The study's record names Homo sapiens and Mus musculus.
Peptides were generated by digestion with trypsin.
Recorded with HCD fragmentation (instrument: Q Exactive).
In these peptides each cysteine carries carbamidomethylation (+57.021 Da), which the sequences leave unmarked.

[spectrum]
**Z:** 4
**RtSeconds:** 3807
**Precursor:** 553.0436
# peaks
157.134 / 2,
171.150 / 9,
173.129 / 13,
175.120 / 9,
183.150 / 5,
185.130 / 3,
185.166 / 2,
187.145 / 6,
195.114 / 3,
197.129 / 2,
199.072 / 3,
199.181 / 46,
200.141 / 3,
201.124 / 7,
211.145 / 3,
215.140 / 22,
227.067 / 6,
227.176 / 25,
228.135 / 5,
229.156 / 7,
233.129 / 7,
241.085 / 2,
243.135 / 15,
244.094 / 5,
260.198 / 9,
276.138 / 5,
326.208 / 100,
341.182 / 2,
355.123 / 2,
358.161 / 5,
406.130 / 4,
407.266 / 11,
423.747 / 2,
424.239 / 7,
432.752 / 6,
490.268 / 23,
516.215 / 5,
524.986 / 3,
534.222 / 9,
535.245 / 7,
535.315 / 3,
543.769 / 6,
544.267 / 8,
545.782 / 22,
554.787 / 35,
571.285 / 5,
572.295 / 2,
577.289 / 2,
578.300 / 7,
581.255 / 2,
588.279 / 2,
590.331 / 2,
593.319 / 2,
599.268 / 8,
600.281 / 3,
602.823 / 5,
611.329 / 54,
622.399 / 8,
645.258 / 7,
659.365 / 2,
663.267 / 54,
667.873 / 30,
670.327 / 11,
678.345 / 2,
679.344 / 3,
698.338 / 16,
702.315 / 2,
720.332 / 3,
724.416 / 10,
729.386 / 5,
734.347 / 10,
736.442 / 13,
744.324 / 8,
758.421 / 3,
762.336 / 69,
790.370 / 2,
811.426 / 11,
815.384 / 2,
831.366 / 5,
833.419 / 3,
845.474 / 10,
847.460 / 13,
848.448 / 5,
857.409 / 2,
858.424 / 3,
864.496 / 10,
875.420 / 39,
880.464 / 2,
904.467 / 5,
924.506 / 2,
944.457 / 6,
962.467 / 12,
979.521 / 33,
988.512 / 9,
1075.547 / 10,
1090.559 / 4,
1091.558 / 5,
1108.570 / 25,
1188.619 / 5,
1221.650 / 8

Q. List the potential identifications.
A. {"KM[Oxidation]EEEVLLLEDQNSKFIK": 0.99}

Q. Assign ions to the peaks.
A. y_2 260.198, y_3 407.266, y_5 622.399, y_6 736.442, y_7 864.496, y_7²⁺ 432.752, y_8 979.521, y_8²⁺ 490.268, y_9 1108.570, y_9²⁺ 554.787, y_10 1221.650, y_10²⁺ 611.329, y_11²⁺ 667.873, y_12²⁺ 724.416, b_2 276.138, b_4 534.222, b_5 663.267, b_6 762.336, b_7 875.420, b_8 988.512, y_7-NH3 847.460, y_7-H2O²⁺ 423.747, y_7-NH3²⁺ 424.239, y_9-H2O 1090.559, y_9-H2O²⁺ 545.782, y_10-NH3²⁺ 602.823, y_11-NH3²⁺ 659.365, b_3-CH4SO 341.182, b_4-H2O 516.215, b_5-CH4SO 599.268, b_5-H2O 645.258, b_6-CH4SO 698.338, b_6-H2O 744.324, b_7-CH4SO 811.426, b_7-H2O 857.409, b_8-CH4SO 924.506, internal LL-CO 199.181, internal LE-CO 215.140, internal LL 227.176, internal LE 243.135, internal DQ 244.094, internal EEV 358.161, internal M[Oxidation]EE 406.130, y_9-H2O M+1 1091.558

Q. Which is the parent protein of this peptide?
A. Myosin-10 (Myh10, Q61879, Mus musculus), residues 982 to 999.

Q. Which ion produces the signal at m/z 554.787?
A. At m/z 554.787: y_9²⁺, corresponding to the last 9 residues (EDQNSKFIK), charge 2+.